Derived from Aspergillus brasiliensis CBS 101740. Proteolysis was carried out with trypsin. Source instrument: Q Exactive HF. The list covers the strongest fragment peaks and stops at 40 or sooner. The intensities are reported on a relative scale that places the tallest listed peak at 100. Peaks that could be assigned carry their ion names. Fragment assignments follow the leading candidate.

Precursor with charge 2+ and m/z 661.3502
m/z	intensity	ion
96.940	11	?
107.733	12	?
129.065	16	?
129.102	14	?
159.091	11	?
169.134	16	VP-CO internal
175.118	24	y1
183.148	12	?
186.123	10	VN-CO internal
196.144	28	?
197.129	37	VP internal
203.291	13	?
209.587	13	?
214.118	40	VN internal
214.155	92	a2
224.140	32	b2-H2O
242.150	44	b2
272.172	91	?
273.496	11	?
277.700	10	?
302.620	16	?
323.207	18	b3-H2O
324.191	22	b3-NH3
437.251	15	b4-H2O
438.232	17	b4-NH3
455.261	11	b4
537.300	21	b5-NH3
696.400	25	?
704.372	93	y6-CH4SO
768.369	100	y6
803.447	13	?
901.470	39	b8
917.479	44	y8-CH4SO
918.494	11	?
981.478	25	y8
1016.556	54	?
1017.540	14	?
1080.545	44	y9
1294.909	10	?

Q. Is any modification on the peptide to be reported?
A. Yes, the peptide carries oxidation on M9.

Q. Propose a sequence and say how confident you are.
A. QIVNVPSYM(+15.99)VR
Assignment confidence: secure

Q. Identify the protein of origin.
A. Uncharacterized protein (ASPBRDRAFT_37783, A0A1L9UUU8), residues 139 to 149.